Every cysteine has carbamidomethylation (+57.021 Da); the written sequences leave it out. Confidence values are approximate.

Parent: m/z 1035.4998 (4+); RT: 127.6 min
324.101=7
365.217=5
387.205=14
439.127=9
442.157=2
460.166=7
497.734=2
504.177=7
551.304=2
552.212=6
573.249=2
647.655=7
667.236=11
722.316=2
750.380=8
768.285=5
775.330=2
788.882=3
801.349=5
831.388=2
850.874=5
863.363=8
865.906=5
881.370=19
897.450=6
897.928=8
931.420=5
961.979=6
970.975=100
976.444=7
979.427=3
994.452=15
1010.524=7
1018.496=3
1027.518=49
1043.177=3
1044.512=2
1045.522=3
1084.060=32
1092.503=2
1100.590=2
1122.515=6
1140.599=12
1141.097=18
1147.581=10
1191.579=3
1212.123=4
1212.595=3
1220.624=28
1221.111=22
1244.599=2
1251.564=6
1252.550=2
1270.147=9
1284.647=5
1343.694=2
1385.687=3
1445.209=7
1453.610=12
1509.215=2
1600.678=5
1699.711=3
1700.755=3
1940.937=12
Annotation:
ion	m/z
y_3	365.217
y_7	750.380
y_8	897.450
y_9	1010.524
y_10	1147.581
y_11	1284.647
y_12	1385.687
y_15^2	865.906
y_17	1940.937
y_17^2	970.975
y_17^3	647.655
y_18^2	1027.518
y_19^2	1084.060
y_20^2	1140.599
y_21^2	1220.624
y_22^2	1270.147
y_23^2	1343.694
y_26^2	1509.215
b_2	324.101
b_3	439.127
b_4	552.212
b_5	667.236
b_6	768.285
b_7	881.370
b_8	994.452
b_9	1122.515
b_10	1251.564
b_12	1453.610
b_13	1600.678
y_17-H2O^2	961.979
y_18-H2O^2	1018.496
y_21-NH3^2	1212.123
b_7-H2O	863.363
b_8-H2O	976.444
int(CLI)	387.205
int(QESD)	460.166
int(CDLD)	504.177
y_20^2 isotope	1141.097
Rank 1: YCDLDTLLQESDFVCLILPLTDETHHLFGAEQFAK
Certainty: 0.99
Elemental formula: C186H280N44O59S2
Mass error: -0.1 ppm
Intensity explained: 83%
Cleavages seen: 24 of 34
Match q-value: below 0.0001
Protein: Glyoxylate/hydroxypyruvate reductase B (tkrA, P58220)
Position in protein: 191-225

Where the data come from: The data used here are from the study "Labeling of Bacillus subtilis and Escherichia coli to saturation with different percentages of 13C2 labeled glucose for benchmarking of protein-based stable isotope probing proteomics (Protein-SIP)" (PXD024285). The study covers Escherichia coli and Bacillus subtilis subsp. subtilis 6051-HGW. Sample details: strain: K12; material: cells; medium: M9 minimal medium with glucose; treatment: glucose-2-13C labeling; dose: 0% 13C2 glucose (natural abundance). The proteins were cleaved with trypsin. Acquisition: HCD on Q Exactive Plus.